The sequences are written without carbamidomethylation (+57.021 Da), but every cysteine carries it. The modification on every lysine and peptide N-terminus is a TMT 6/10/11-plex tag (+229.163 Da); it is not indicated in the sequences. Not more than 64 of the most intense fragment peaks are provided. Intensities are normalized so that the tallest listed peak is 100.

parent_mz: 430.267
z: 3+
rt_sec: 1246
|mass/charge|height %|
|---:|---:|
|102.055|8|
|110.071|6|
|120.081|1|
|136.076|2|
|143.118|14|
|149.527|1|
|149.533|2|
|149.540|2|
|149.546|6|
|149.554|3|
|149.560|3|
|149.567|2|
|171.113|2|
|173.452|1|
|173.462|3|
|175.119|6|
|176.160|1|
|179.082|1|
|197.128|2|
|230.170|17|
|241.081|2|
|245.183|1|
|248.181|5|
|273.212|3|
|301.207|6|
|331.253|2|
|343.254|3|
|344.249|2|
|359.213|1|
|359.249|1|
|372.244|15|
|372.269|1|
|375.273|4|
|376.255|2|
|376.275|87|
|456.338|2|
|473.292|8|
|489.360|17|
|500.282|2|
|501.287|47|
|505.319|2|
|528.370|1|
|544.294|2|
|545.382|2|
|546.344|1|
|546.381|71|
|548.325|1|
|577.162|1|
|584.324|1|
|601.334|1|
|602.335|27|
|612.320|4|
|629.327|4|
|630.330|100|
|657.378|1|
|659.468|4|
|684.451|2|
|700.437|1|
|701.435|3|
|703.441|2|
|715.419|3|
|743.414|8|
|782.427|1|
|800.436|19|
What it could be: {"AAEEIGIK": "near certain, 99%"}
Mods: only the fixed ones
Elemental formula: C52[13C]8H103N11[15N]2O17
Calculated monoisotopic mass: 1287.7804 Da
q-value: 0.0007
Species: Homo sapiens
Residues the ladder does not order: none
Fragment ions: 376.275 is y1; 489.360 is y2; 245.183 is y2²⁺; 546.381 is y3; 659.468 is y4; 301.207 is b1; 372.244 is b2; 501.287 is b3; 630.330 is b4; 743.414 is b5; 800.436 is b6; 359.249 is y1-NH3; 528.370 is y3-H2O; 612.320 is b4-H2O; 782.427 is b6-H2O; 273.212 is a1; 344.249 is a2; 473.292 is a3; 602.335 is a4; 715.419 is a5; 143.118 is int. IG-CO; 171.113 is int. IG; 102.055 is Imm-E; 230.170 is tag ion

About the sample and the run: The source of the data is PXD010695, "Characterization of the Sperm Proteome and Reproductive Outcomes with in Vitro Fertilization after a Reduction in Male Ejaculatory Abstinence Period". Species of origin: Homo sapiens. Sample conditions: material: sperm from semen; clinical group: normal. For digestion, trypsin was used. For these measurements the instrument was Orbitrap Fusion and fragmentation was done by HCD.